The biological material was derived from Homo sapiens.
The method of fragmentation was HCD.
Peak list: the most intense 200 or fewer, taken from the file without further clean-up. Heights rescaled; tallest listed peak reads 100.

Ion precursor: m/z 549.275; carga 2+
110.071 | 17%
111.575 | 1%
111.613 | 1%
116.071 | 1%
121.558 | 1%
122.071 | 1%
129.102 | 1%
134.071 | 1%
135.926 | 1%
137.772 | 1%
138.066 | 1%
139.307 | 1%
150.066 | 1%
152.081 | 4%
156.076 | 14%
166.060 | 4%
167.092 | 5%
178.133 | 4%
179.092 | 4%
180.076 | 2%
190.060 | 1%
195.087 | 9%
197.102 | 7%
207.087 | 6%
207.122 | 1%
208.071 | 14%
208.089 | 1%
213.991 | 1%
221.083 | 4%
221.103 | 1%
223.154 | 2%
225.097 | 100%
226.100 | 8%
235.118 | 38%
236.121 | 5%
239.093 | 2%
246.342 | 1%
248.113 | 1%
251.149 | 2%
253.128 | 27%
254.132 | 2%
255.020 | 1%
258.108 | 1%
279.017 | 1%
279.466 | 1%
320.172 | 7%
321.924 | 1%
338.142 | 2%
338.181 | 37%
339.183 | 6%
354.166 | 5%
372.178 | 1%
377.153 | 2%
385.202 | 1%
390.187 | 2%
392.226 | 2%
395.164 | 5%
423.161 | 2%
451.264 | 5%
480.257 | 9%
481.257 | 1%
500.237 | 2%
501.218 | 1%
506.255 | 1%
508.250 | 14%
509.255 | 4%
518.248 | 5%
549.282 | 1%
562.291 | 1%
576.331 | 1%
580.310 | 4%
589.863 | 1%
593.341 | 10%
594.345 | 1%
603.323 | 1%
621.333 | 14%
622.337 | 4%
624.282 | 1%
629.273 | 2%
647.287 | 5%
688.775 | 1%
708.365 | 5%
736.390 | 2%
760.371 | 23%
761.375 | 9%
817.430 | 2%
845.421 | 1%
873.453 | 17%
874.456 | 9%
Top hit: SHILEQHPH
Est. probability: 0.99
Competing matches: none
Protein: Spindlin interactor and repressor of chromatin-binding protein (SPINDOC, Q9BUA3) | Species: Homo sapiens | Stretches of unproven order: S1-H2
Matched peaks: 156.076 = y1 | 253.128 = y2 | 390.187 = y3 | 518.248 = y4 | 647.287 = y5 | 760.371 = y6 | 873.453 = y7 | 225.097 = b2 | 338.181 = b3 | 451.264 = b4 | 580.310 = b5 | 708.365 = b6 | 845.421 = b7 | 138.066 = y1-H2O | 235.118 = y2-H2O | 500.237 = y4-H2O | 501.218 = y4-NH3 | 629.273 = y5-H2O | 372.178 = y6-NH3^2 | 207.087 = b2-H2O | 320.172 = b3-H2O | 562.291 = b5-H2O | 197.102 = a2 | 817.430 = a7 | 223.154 = HI-CO internal | 251.149 = HI internal | 258.108 = EQ internal | 377.153 = EQH-H2O internal | 395.164 = EQH internal | 508.250 = LEQH internal | 110.071 = imm H | 208.089 = b2-H2O 13C | 226.100 = b2 13C | 236.121 = y2-H2O 13C | 254.132 = y2 13C | 339.183 = b3 13C | 509.255 = LEQH internal 13C | 761.375 = y6 13C | 874.456 = y7 13C